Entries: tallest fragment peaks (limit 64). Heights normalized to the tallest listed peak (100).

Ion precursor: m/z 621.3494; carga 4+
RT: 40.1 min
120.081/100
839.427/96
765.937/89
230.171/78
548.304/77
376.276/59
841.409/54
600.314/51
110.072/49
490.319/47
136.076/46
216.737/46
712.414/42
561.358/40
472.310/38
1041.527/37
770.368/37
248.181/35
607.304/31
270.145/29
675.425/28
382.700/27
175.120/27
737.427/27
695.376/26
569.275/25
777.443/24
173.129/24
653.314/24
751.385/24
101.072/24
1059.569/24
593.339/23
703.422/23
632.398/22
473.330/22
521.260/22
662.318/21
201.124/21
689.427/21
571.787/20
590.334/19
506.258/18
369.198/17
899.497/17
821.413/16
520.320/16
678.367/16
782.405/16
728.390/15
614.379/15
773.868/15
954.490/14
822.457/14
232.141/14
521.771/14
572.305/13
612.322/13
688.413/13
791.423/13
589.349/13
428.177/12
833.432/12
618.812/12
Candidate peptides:
#1 [+229.1629]-GGGFFSGLGGK[+229.1629]PSQDAANK[+229.1629] (prob. 99%)
PTMs: a TMT 6/10/11-plex tag on the N-terminus, a TMT 6/10/11-plex tag on K11 and a TMT 6/10/11-plex tag on K19
Formula: C102[13C]12H179N26[15N]3O32
Monoisotopic mass: 2481.3585 Da
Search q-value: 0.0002
Source protein: Nucleoporin 214 (Nup214, D4ACK1)
Residues: 1936-1954
Taxon: Rattus norvegicus
Measured neutral mass: 2481.368 Da
Order not fixed by the main ion series: G1-F4, G10-K11, P12-D15
Peak labels: 120.081 = imm F, 839.427 = b7+, 765.937 = y11++, 230.171 = intact tag, 548.304 = b4+, 376.276 = y1+, 490.319 = y2+, 712.414 = b11++, 561.358 = y3+, 472.310 = y2-H2O+, 737.427 = y10++, 695.376 = b5+, 101.072 = imm Q, 1059.569 = y8+, 632.398 = y4+, 821.413 = b7-H2O+, 782.405 = b6+, 521.771 = y8-NH3++, 428.177 = int. PSQD

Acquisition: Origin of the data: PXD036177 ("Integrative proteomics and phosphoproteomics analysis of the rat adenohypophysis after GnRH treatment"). The analysed material came from Rattus norvegicus. Experimental condition: material: adenohypophysis; multiplexed conditions: negative control and GnRH (gonadorelin) treated. The enzyme used for digestion was trypsin. The spectra come from Q Exactive HF, and fragmentation was by HCD.